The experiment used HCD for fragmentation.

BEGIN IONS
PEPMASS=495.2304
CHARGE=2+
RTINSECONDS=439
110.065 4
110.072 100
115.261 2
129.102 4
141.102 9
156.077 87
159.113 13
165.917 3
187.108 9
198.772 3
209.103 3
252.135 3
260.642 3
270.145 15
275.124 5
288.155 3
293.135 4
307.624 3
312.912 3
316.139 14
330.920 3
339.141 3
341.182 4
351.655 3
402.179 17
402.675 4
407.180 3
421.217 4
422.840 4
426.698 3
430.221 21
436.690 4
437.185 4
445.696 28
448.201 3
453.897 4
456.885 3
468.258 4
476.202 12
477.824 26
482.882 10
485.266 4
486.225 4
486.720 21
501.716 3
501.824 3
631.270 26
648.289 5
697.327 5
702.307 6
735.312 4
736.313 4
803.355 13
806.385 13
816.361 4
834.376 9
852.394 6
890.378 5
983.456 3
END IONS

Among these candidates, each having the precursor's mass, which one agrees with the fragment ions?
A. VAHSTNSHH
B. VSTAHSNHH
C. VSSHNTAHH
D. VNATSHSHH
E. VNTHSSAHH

Answer: B (VSTAHSNHH). How many b and y ions match? 6 for A, 14 for B, 9 for C, 6 for D and 6 for E.

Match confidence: 0.99
Matched peaks: 110.072 (imm H), 156.077 (y1), 159.113 (a2), 187.108 (b2), 209.103 (int. AH), 270.145 (b3-H2O), 275.124 (y2-H2O), 288.155 (b3), 293.135 (y2), 307.624 (y5-NH3^2+), 316.139 (y5^2+), 339.141 (int. HSN), 341.182 (b4-H2O), 351.655 (y6^2+), 402.179 (y7^2+), 407.180 (y3), 436.690 (y8-H2O^2+), 437.185 (y8-NH3^2+), 445.696 (y8^2+), 476.202 (y4-H2O), 486.225 (p-H2O^2+), 486.720 (p-NH3^2+), 631.270 (y5), 697.327 (b7), 702.307 (y6), 803.355 (y7), 890.378 (y8)